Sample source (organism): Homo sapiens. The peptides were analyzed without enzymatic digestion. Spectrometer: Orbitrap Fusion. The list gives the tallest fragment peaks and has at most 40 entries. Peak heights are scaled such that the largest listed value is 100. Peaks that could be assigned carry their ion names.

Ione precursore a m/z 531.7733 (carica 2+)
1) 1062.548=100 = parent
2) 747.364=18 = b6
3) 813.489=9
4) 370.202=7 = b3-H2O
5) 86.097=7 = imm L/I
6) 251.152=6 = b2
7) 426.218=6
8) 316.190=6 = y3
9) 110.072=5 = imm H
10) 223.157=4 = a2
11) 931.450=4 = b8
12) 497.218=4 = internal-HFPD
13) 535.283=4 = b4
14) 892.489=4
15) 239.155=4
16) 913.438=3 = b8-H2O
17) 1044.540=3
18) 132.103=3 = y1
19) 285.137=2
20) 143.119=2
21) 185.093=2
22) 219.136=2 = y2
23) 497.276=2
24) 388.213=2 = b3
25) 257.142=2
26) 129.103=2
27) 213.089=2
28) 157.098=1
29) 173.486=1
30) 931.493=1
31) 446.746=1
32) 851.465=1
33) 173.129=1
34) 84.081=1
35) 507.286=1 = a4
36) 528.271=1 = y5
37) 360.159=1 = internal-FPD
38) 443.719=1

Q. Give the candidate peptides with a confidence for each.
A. HLHFPDPSL (0.99)

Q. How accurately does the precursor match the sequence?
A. Since the calculated m/z is 531.7720, the error works out to +2.5 ppm.

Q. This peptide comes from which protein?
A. Zinc finger protein 142 (ZNF142, P52746), residues 183 to 191.

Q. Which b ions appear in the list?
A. b2, b3, b4, b6 and b8.